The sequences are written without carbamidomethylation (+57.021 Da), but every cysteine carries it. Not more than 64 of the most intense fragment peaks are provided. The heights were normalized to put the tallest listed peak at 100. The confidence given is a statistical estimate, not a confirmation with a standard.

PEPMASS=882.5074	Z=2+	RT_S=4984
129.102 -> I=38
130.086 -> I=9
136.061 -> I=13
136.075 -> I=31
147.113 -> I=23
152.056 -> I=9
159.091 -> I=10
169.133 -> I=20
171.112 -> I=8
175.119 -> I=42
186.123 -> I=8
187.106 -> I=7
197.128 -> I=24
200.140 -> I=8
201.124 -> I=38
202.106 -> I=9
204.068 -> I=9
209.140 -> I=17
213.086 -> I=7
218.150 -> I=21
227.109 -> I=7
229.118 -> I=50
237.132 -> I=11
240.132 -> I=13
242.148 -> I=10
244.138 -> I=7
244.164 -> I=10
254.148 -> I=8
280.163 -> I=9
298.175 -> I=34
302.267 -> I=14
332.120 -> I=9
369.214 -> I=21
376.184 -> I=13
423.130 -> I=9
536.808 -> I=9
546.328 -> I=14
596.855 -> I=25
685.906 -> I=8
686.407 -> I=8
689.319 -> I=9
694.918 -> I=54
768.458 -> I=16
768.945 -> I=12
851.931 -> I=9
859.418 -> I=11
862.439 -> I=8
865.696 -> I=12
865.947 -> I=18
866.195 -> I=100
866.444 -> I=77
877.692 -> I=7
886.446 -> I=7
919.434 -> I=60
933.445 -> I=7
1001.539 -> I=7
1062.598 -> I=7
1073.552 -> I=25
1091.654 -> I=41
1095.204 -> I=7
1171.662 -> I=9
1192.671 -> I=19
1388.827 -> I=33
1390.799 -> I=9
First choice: DLFPVTPIHTALAAVAK
How sure: probable
Mods: none; Molecular formula: C83H134N20O22; Monoisotopic mass: 1762.9982 Da; Bond coverage: 6 of 16; Observed mass: 1763.000 Da; Order not shown by the fragments: D1-L2, P4-V5, P7-V15
Peak annotations: 147.11 [y(1)]; 218.15 [y(2)]; 1091.65 [y(11)]; 546.33 [y(11)++]; 596.86 [y(12)++]; 1388.83 [y(14)]; 694.92 [y(14)++]; 768.46 [y(15)++]; 229.12 [b(2)]; 376.18 [b(3)]; 129.10 [y(1)-H2O]; 130.09 [y(1)-NH3]; 200.14 [y(2)-H2O]; 685.91 [y(14)-H2O++]; 686.41 [y(14)-NH3++]; 201.12 [a(2)]; 242.15 [internal AAV]; 280.16 [internal PVT-H2O]; 298.18 [internal PVT]

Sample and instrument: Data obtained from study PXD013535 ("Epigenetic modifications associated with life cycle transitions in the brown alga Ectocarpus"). The sample originates from Ectocarpus siliculosus. Sample conditions: strain: Ec32; material: histones from isolated nuclei; extract: acid-extracted histones, SDS-PAGE gel band, protease digest. Enzyme: trypsin. Recorded with HCD fragmentation (instrument: Q Exactive HF-X).